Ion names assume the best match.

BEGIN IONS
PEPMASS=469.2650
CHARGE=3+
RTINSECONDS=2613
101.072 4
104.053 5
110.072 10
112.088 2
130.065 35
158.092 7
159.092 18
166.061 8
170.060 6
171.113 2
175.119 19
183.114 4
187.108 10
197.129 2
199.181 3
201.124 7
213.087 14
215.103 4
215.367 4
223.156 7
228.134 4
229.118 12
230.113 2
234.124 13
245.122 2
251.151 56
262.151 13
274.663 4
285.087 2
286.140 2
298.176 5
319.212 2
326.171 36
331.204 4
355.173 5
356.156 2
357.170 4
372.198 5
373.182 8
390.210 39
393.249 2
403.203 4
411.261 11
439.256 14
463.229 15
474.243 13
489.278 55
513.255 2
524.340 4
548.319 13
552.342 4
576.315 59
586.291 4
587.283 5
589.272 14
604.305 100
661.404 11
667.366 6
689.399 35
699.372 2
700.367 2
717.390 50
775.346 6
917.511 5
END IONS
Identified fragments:
y(1): 175.119
y(2): 262.151
y(3): 390.210
y(4): 489.278
y(5): 604.305
y(6): 717.390
b(2): 251.151
b(4): 463.229
b(5): 576.315
b(6): 689.399
b(8): 917.511
y(1)-NH3: 158.092
y(2)-NH3: 245.122
y(3)-H2O: 372.198
y(3)-NH3: 373.182
y(5)-H2O: 586.291
y(5)-NH3: 587.283
y(6)-H2O: 699.372
y(6)-NH3: 700.367
a(2): 223.156
a(5): 548.319
a(6): 661.404
int. DV-CO: 187.108
int. DL-CO: 201.124
int. PD: 213.087
int. DV: 215.103
int. VQ: 228.134
int. DL: 229.118
int. PDL: 326.171
int. PDLI: 439.256
int. PDLIL: 552.342
int. PDLILD: 667.366
immonium Q: 101.072
immonium H: 110.072
immonium R-NH3: 112.088
Leading candidate: LHPDLILDVQSR, probability 99%
PTMs: none; Formula: C62H104N18O19; Intensity explained: 77%; Source protein: ABC-type Fe3+-siderophores transport system (FRAAL4168, Q0RI61); Residues: 70-81; Species: Frankia alni; Measured neutral mass: 1404.773 Da; Order not shown by the fragments: L1-H2, P3-D4

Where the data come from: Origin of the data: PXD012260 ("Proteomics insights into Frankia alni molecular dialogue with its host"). The origin of the sample is Frankia alni ACN14a. Sample details: strain: ACN14a. The proteins underwent trypsin digestion. For these measurements the instrument was Q Exactive.